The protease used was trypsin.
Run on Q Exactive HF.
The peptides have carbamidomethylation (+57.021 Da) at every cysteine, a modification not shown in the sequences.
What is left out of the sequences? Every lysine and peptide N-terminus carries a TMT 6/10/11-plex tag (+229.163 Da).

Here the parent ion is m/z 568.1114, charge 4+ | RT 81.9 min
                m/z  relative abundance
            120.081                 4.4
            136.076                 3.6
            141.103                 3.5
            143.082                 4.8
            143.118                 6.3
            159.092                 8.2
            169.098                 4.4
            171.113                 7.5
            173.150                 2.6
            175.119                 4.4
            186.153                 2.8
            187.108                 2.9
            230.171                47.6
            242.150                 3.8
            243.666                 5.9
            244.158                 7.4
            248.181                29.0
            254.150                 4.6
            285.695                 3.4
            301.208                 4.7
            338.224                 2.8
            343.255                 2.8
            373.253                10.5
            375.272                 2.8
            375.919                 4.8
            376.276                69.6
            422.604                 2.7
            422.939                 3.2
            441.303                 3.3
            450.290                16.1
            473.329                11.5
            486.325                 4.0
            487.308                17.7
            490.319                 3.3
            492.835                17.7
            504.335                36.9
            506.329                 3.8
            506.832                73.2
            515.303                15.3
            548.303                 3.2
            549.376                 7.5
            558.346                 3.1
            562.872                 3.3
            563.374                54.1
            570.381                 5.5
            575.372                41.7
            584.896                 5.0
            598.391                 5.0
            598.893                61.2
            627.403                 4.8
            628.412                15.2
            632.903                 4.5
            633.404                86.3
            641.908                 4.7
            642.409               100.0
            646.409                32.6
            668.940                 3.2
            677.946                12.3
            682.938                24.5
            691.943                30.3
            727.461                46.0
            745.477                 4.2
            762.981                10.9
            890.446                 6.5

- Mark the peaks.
  internal AA = 143.082, internal GL-CO = 143.118, internal SV-H2O = 169.098, internal GL = 171.113, internal SV = 187.108, intact tag = 230.171, internal VAA = 242.150, y2-NH3++ = 244.158, b1 = 301.208, b3++ = 373.253, y1 = 376.276, b5++ = 450.290, y2-H2O = 486.325, y2-NH3 = 487.308, y2 = 504.335, b6++ = 506.832, y3-NH3 = 558.346, b7++ = 563.374, y3 = 575.372, b8++ = 598.893, b9-H2O++ = 633.404, b9++ = 642.409, y4 = 646.409, b10-H2O++ = 682.938, b10++ = 691.943, b11++ = 727.461, y5 = 745.477, b12++ = 762.981

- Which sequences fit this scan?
  ASKPGLLASVAAVAAQK - almost certain

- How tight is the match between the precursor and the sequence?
  Calculation gives m/z 568.1107, hence an error of +1.2 ppm.